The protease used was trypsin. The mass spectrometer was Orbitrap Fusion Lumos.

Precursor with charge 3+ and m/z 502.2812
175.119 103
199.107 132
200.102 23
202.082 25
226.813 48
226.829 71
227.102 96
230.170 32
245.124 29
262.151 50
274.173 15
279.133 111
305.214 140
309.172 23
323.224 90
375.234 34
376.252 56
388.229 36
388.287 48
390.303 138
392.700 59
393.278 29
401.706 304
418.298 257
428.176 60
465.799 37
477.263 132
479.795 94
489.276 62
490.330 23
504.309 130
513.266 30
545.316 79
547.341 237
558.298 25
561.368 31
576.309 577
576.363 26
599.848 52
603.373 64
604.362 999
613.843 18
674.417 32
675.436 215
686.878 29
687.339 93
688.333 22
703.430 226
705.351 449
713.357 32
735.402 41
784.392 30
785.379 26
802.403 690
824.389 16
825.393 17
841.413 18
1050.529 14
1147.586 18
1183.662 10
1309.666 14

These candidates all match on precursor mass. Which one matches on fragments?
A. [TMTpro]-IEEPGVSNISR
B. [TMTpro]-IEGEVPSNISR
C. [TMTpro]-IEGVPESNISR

Answer: C ([TMTpro]-IEGVPESNISR). Ion types: b and y; matched: 7 for A, 8 for B and 12 for C.

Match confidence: confident
Peak assignments: 175.12 y1; 262.15 y2; 375.23 y3; 489.28 y4; 576.31 y5; 705.35 y6; 802.40 y7; 401.71 y7^2; 418.30 b1; 547.34 b2; 604.36 b3; 703.43 b4; 245.12 y2-NH3; 558.30 y5-H2O; 687.34 y6-H2O; 784.39 y7-H2O; 785.38 y7-NH3; 392.70 y7-H2O^2; 390.30 a1; 576.36 a3; 675.44 a4; 199.11 internal-PE-CO; 202.08 internal-SN; 227.10 internal-PE; 428.18 internal-PESN; 305.21 intact tag